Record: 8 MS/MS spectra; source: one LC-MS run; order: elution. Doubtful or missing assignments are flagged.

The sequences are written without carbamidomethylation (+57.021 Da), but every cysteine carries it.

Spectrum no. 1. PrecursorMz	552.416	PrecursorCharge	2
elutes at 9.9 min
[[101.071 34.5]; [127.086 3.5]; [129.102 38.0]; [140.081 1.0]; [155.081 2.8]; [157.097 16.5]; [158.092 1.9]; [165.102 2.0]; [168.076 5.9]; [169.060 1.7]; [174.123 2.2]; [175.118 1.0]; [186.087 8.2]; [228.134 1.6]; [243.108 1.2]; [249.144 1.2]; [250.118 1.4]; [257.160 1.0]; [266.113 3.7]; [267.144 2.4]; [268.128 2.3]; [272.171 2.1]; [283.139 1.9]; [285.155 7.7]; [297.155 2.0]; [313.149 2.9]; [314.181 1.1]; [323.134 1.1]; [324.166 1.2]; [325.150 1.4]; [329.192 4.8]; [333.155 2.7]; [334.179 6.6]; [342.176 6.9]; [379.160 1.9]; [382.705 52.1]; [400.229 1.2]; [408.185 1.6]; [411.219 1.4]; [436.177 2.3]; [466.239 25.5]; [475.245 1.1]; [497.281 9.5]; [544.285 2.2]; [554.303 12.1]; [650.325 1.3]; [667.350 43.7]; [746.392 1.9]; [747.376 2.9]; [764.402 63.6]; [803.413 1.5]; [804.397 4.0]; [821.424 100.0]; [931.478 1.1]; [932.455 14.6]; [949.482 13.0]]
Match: no confident match

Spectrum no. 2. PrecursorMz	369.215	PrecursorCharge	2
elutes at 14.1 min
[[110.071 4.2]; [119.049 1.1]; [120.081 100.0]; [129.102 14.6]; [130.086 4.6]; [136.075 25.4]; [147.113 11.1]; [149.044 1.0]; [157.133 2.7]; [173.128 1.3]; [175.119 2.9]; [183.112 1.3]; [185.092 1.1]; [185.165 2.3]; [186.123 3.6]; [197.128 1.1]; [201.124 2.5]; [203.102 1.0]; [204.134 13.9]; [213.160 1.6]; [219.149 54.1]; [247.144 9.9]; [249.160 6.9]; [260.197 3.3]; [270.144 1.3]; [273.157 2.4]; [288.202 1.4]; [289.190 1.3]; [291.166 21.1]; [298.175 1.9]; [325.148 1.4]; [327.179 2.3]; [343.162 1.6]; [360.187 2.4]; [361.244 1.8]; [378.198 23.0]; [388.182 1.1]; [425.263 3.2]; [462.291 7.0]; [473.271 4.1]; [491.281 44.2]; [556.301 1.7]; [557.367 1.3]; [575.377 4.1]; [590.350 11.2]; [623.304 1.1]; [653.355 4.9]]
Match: FVLSSGK
Estimated probability: 98%
Other candidates: none
Fragment matches:
[[110.071 4.2] none; [119.049 1.1] none; [120.081 100.0] Imm-F; [129.102 14.6] y1-H2O; [130.086 4.6] y1-NH3; [136.075 25.4] none; [147.113 11.1] y1; [149.044 1.0] none; [157.133 2.7] none; [173.128 1.3] internal-LS-CO; [175.119 2.9] none; [183.112 1.3] internal-LS-H2O; [185.092 1.1] none; [185.165 2.3] internal-VL-CO; [186.123 3.6] y2-H2O; [197.128 1.1] none; [201.124 2.5] internal-LS; [203.102 1.0] none; [204.134 13.9] y2; [213.160 1.6] internal-VL; [219.149 54.1] a2; [247.144 9.9] b2; [249.160 6.9] none; [260.197 3.3] none; [270.144 1.3] none; [273.157 2.4] y3-H2O; [288.202 1.4] none; [289.190 1.3] none; [291.166 21.1] y3; [298.175 1.9] none; [325.148 1.4] none; [327.179 2.3] none; [343.162 1.6] none; [360.187 2.4] y4-H2O; [361.244 1.8] none; [378.198 23.0] y4; [388.182 1.1] none; [425.263 3.2] none; [462.291 7.0] none; [473.271 4.1] y5-H2O; [491.281 44.2] y5; [556.301 1.7] none; [557.367 1.3] none; [575.377 4.1] none; [590.350 11.2] y6; [623.304 1.1] none; [653.355 4.9] none]

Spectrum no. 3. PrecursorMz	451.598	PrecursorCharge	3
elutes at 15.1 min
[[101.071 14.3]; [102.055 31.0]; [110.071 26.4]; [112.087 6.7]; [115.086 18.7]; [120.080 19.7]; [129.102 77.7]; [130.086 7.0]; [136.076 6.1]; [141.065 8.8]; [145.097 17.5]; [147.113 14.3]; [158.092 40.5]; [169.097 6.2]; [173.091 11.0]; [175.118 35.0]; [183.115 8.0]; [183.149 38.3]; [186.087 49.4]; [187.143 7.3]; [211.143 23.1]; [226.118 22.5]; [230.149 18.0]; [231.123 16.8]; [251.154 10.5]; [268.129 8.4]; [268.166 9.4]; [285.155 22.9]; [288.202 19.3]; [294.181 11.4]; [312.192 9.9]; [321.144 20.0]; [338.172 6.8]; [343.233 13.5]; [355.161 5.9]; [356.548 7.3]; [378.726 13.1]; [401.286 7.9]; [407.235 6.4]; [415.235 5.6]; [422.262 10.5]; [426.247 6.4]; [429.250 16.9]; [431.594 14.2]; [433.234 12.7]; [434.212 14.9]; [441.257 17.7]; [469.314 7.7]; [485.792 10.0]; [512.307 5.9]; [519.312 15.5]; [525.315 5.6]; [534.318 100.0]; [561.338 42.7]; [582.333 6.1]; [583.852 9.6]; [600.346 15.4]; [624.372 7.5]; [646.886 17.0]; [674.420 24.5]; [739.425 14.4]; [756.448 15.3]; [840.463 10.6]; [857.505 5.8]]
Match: unassigned

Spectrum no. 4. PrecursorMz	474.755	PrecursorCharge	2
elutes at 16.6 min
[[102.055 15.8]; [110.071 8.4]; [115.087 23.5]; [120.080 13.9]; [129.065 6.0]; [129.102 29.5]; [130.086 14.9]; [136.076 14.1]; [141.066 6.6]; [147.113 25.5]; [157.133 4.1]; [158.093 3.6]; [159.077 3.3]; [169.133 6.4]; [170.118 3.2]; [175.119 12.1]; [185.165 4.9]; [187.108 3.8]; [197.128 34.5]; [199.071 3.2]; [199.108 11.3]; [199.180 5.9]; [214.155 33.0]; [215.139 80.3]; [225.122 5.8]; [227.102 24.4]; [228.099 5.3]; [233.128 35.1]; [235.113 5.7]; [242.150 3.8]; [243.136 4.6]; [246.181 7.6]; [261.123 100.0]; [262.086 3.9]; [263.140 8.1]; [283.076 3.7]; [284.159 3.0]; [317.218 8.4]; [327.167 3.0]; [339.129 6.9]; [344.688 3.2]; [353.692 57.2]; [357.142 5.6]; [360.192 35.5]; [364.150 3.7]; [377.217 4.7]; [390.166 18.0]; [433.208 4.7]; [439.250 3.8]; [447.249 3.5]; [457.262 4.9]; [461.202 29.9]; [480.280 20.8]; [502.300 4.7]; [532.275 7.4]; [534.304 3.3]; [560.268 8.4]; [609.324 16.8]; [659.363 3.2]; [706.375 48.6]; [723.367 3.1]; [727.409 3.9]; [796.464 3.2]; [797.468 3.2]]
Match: ELPEYAVK
Estimated probability: 95%
Other candidates: none
Fragment matches:
[[102.055 15.8] a1; [110.071 8.4] none; [115.087 23.5] none; [120.080 13.9] none; [129.065 6.0] none; [129.102 29.5] y1-H2O; [130.086 14.9] y1-NH3; [136.076 14.1] Imm-Y; [141.066 6.6] none; [147.113 25.5] y1; [157.133 4.1] none; [158.093 3.6] none; [159.077 3.3] none; [169.133 6.4] none; [170.118 3.2] none; [175.119 12.1] none; [185.165 4.9] none; [187.108 3.8] none; [197.128 34.5] none; [199.071 3.2] none; [199.108 11.3] none; [199.180 5.9] none; [214.155 33.0] none; [215.139 80.3] a2; [225.122 5.8] b2-H2O; [227.102 24.4] none; [228.099 5.3] none; [233.128 35.1] none; [235.113 5.7] none; [242.150 3.8] none; [243.136 4.6] b2; [246.181 7.6] y2; [261.123 100.0] none; [262.086 3.9] none; [263.140 8.1] none; [283.076 3.7] none; [284.159 3.0] none; [317.218 8.4] y3; [327.167 3.0] none; [339.129 6.9] none; [344.688 3.2] y6-H2O²⁺; [353.692 57.2] y6²⁺; [357.142 5.6] none; [360.192 35.5] none; [364.150 3.7] internal-EYA; [377.217 4.7] none; [390.166 18.0] internal-PEY; [433.208 4.7] none; [439.250 3.8] none; [447.249 3.5] none; [457.262 4.9] none; [461.202 29.9] internal-PEYA; [480.280 20.8] y4; [502.300 4.7] none; [532.275 7.4] none; [534.304 3.3] none; [560.268 8.4] internal-PEYAV; [609.324 16.8] y5; [659.363 3.2] none; [706.375 48.6] y6; [723.367 3.1] none; [727.409 3.9] none; [796.464 3.2] none; [797.468 3.2] none]

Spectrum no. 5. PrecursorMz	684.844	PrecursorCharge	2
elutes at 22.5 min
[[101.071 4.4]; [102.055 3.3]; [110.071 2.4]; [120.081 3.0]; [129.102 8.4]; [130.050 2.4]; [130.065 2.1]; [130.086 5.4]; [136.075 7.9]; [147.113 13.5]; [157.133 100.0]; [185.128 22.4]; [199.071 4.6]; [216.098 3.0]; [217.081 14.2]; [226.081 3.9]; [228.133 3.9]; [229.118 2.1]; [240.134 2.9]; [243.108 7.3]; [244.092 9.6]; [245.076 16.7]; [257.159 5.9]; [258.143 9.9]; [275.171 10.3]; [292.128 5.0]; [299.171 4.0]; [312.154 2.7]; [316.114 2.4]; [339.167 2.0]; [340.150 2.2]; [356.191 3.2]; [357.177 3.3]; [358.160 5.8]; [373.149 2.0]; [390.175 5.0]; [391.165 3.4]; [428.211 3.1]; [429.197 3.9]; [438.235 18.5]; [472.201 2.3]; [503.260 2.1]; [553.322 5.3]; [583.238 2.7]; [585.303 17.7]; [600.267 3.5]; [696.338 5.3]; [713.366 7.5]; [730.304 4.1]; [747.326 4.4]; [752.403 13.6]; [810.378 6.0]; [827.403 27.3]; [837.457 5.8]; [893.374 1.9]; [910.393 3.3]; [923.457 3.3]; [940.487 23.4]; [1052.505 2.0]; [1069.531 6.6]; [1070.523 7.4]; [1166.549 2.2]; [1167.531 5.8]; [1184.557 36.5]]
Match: none found
A peptide near this m/z would explain some peaks: ALNEINQFYQK, charge 2, m/z 684.35; its peaks: 147.113 y1; 185.128 b2; 275.171 y2; 299.171 b3; 428.211 b4; 438.235 y3; 585.303 y4; 713.366 y5; 827.403 y6; 940.487 y7; 1069.531 y8

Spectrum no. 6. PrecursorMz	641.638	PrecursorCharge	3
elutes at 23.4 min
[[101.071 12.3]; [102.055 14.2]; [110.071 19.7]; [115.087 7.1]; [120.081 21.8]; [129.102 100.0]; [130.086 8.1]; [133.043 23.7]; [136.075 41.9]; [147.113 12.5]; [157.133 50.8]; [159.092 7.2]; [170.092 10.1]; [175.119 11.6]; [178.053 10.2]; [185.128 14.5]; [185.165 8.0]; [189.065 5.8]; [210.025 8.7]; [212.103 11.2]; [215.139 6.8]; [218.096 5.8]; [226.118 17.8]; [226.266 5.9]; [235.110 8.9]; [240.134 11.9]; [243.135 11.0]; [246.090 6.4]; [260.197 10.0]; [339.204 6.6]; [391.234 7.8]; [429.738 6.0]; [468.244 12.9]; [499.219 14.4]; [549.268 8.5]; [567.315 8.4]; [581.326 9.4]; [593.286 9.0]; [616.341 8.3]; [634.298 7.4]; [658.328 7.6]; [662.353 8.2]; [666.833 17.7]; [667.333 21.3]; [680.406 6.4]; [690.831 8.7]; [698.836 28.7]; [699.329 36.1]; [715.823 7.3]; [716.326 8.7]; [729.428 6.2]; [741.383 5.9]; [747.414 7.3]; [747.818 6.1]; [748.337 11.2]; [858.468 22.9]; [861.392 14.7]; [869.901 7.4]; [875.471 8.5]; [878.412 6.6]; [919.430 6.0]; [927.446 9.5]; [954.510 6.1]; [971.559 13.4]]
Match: no reliable match

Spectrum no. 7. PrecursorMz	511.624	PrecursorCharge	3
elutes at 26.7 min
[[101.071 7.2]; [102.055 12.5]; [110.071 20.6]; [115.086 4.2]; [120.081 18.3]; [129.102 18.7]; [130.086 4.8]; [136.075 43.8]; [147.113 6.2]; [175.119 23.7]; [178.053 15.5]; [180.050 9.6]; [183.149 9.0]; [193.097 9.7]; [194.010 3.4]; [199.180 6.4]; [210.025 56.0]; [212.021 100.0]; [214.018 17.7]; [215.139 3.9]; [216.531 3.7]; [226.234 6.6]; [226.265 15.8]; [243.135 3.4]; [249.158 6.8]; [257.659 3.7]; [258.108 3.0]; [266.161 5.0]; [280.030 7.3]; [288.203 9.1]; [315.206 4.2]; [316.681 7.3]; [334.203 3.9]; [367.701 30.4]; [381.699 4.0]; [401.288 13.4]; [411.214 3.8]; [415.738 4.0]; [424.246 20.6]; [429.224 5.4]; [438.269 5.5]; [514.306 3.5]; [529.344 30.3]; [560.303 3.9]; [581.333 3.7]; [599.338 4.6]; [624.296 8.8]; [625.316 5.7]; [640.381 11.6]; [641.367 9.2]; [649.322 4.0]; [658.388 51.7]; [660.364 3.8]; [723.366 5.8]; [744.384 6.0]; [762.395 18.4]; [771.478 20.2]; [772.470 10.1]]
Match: no confident match

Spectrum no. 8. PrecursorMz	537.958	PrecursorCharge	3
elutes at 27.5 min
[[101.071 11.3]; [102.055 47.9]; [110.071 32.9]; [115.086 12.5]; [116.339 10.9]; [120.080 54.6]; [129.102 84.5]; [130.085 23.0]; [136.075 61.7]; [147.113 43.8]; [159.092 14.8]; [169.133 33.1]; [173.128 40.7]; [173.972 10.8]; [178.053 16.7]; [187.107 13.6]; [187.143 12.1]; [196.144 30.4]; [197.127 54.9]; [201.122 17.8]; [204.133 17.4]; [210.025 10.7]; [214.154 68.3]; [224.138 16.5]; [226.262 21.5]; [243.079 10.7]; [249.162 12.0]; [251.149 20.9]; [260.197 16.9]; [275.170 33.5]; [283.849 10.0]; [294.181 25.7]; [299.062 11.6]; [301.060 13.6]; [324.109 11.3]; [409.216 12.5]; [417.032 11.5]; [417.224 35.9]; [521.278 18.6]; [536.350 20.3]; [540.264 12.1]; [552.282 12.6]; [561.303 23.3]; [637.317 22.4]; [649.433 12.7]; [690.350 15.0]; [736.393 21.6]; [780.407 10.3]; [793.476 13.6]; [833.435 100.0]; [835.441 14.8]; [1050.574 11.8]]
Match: KLGFDEEGSLYILK
Estimated probability: 98%
Other candidates: none
Fragment matches:
[[101.071 11.3] none; [102.055 47.9] Imm-E; [110.071 32.9] none; [115.086 12.5] none; [116.339 10.9] none; [120.080 54.6] Imm-F; [129.102 84.5] y1-H2O; [130.085 23.0] y1-NH3; [136.075 61.7] Imm-Y; [147.113 43.8] y1; [159.092 14.8] none; [169.133 33.1] none; [173.128 40.7] none; [173.972 10.8] none; [178.053 16.7] none; [187.107 13.6] none; [187.143 12.1] y3²⁺; [196.144 30.4] none; [197.127 54.9] none; [201.122 17.8] none; [204.133 17.4] none; [210.025 10.7] none; [214.154 68.3] none; [224.138 16.5] none; [226.262 21.5] none; [243.079 10.7] none; [249.162 12.0] none; [251.149 20.9] none; [260.197 16.9] y2; [275.170 33.5] none; [283.849 10.0] none; [294.181 25.7] none; [299.062 11.6] none; [301.060 13.6] none; [324.109 11.3] none; [409.216 12.5] none; [417.032 11.5] none; [417.224 35.9] none; [521.278 18.6] none; [536.350 20.3] y4; [540.264 12.1] none; [552.282 12.6] none; [561.303 23.3] b5; [637.317 22.4] none; [649.433 12.7] y5; [690.350 15.0] b6; [736.393 21.6] none; [780.407 10.3] none; [793.476 13.6] y7; [833.435 100.0] none; [835.441 14.8] none; [1050.574 11.8] none]

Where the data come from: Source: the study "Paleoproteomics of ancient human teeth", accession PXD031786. Sample origin: Homo sapiens. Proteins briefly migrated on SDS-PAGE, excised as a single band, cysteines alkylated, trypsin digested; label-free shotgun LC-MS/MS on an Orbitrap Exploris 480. Sample conditions: material: ancient tooth. Digestion was done with trypsin. Instrument used: Orbitrap Exploris 480.